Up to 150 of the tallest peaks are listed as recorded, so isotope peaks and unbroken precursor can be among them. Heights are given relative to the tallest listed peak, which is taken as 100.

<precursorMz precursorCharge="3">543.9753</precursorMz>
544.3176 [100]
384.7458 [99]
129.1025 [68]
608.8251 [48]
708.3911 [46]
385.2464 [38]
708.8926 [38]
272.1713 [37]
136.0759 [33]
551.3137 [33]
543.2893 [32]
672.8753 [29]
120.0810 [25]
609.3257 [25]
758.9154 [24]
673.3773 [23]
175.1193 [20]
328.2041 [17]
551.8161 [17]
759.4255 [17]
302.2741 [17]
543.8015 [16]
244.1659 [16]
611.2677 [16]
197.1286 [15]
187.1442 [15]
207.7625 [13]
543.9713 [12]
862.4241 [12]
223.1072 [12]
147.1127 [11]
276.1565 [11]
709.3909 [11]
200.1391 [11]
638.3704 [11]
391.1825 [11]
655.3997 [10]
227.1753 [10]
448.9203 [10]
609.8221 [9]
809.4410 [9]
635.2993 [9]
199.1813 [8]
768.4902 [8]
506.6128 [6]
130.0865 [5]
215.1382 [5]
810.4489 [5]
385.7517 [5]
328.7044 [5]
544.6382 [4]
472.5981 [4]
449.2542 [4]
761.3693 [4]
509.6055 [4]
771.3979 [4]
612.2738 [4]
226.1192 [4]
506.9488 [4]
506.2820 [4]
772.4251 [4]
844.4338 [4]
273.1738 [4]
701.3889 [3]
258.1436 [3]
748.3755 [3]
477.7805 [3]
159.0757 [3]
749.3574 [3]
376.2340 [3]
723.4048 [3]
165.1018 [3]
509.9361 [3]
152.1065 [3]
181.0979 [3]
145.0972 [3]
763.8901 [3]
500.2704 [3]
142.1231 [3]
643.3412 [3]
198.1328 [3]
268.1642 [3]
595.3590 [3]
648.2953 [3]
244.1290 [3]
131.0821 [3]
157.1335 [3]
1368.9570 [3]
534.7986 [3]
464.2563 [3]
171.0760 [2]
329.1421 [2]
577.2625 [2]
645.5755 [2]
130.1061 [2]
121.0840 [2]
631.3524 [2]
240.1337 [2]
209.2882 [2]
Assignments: 120.0810: immonium F | 121.0840: immonium F 13C | 175.1193: y1 | 187.1442: a2 | 197.1286: b2-18 | 198.1328: b2-18 13C | 200.1391: int(AK) | 215.1382: b2 | 244.1290: int(KD) | 268.1642: b3-18 | 328.2041: y5^2 | 328.7044: y5^2 13C | 376.2340: y6-17^2 | 384.7458: y6^2 | 385.2464: y6^2 13C | 385.7517: y6^2 13C2 | 448.9203: y11^3 | 449.2542: y11^3 13C | 472.5981: y12^3 | 477.7805: y8^2 | 506.2820: y13^3 | 506.6128: y13^3 13C | 506.9488: y13^3 13C2 | 543.9713: prec^3 | 551.3137: y9^2 | 551.8161: y9^2 13C | 608.8251: y10^2 | 609.3257: y10^2 13C | 609.8221: y10^2 13C2 | 638.3704: y5-17 | 655.3997: y5 | 672.8753: y11^2 | 673.3773: y11^2 13C | 708.3911: y12^2 | 708.8926: y12^2 13C | 709.3909: y12^2 13C2 | 758.9154: y13^2 | 768.4902: y6 | 862.4241: b8
Possible identities: {"LTAKDFADIPNLRR": "99%"}
Modifications: none; Error: +2.6 ppm; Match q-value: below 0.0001; Order not fixed by the main ion series: A7-D8, P10-R13

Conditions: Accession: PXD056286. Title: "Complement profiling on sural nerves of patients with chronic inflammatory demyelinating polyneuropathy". The biological material was derived from Homo sapiens. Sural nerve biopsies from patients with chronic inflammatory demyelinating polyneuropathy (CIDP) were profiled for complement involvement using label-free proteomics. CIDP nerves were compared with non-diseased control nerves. The sample: material: sural nerve. enzyme=trypsin. Setup: Q Exactive HF, HCD.